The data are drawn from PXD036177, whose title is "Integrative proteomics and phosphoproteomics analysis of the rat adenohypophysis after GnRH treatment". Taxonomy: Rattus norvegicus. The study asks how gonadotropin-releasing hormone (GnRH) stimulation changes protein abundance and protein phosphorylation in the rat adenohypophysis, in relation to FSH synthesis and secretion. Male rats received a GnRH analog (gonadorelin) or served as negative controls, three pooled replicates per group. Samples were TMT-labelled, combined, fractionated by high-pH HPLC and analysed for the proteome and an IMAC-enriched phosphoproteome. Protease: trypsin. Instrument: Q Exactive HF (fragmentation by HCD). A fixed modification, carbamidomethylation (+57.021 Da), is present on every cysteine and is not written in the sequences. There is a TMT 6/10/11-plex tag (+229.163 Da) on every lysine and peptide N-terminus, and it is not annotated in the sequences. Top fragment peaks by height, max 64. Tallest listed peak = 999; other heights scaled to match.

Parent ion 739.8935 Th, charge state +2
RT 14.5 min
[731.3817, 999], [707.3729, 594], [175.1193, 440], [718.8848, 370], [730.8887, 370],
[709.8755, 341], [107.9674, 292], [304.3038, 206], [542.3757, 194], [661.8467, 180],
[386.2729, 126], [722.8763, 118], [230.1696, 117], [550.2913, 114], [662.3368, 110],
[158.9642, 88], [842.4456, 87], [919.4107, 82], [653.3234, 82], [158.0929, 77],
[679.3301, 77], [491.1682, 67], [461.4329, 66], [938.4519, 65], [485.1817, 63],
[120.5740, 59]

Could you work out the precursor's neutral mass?
The expression (m/z − 1.00728) × 2 evaluates to 1477.772 Da.

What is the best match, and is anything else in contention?
RREEEMMIR
Reliability: high

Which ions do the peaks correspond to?
175.1193 -> y1+, 550.2913 -> y4+, 679.3301 -> y5+, 386.2729 -> b1+, 542.3757 -> b2+, 158.0929 -> y1-NH3+, 919.4107 -> y7-H2O+, 730.8887 -> p-H2O++, 731.3817 -> p-NH3++, 230.1696 -> whole tag

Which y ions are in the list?
y1, y4 and y5.

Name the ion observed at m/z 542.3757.
The peak at m/z 542.3757 belongs to b2+, i.e. the first 2 residues (RR), charge 1+.

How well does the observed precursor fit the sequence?
Calculation gives m/z 739.8921, hence an error of +1.9 ppm.

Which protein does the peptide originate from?
Splicing factor proline and glutamine rich (Sfpq, A0ABZ3NND6), residues 586 to 594.